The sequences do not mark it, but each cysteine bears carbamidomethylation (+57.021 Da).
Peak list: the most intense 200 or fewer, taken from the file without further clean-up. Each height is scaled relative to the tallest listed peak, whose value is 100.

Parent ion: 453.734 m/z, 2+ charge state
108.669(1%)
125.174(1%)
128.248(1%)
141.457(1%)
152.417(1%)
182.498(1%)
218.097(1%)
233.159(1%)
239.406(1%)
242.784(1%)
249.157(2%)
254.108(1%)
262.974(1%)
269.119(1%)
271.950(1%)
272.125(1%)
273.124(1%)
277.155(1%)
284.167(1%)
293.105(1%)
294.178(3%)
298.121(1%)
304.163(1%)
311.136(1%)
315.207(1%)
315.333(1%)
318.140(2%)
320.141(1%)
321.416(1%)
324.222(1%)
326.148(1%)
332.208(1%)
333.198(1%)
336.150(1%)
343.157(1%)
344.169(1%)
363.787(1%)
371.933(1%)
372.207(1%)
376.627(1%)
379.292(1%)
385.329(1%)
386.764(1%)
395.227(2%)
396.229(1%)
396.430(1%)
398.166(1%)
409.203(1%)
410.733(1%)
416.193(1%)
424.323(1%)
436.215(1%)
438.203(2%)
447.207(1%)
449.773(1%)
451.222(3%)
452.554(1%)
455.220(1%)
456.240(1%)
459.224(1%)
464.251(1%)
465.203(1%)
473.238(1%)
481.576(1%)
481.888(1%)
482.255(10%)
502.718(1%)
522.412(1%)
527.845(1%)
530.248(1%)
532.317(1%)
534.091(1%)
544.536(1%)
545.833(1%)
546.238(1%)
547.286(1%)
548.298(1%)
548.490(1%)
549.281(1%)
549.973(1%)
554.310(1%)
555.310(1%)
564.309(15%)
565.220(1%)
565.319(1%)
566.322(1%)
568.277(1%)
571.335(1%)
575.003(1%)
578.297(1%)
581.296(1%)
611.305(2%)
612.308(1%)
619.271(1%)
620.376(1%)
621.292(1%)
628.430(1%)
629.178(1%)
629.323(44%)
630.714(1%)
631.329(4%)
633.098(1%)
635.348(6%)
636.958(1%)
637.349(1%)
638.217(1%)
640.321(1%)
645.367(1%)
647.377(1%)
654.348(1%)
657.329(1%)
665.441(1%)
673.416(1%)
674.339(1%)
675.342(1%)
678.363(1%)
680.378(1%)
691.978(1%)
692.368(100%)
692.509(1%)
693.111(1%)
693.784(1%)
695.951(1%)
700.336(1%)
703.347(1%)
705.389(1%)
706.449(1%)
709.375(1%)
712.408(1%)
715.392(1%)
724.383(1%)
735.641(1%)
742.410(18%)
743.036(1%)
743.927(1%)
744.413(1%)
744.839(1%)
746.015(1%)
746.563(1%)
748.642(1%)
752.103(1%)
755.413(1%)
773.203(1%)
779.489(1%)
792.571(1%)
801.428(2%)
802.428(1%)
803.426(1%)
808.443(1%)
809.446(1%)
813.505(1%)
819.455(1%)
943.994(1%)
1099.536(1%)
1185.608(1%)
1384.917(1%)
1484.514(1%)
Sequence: DVGALFER
P(correct): 99%
Competing matches: none in contention
Elemental formula: C40H63N11O13 | Calculated monoisotopic mass: 905.4607 Da | Share of listed intensity explained: 46% | Bonds covered: 5 of 7 | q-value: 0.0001 | Organism: Periconia digitata | Observed mass: 905.453 Da
Fragment matches:
m/z 254.108: b3-H2O
m/z 272.125: b3
m/z 304.163: y2
m/z 343.157: b4
m/z 451.222: y3
m/z 456.240: b5
m/z 547.286: y4-NH3
m/z 564.309: y4
m/z 635.348: y5
m/z 692.368: y6

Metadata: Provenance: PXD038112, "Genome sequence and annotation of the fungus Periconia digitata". Organism of origin: Periconia digitata. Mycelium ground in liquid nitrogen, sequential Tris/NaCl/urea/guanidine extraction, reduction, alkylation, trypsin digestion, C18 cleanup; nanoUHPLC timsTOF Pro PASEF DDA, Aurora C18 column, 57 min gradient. The sample: strain: Y3 (CNCM I-4278); material: mycelium. Peptides were produced with trypsin as the protease. Spectra from timsTOF Pro.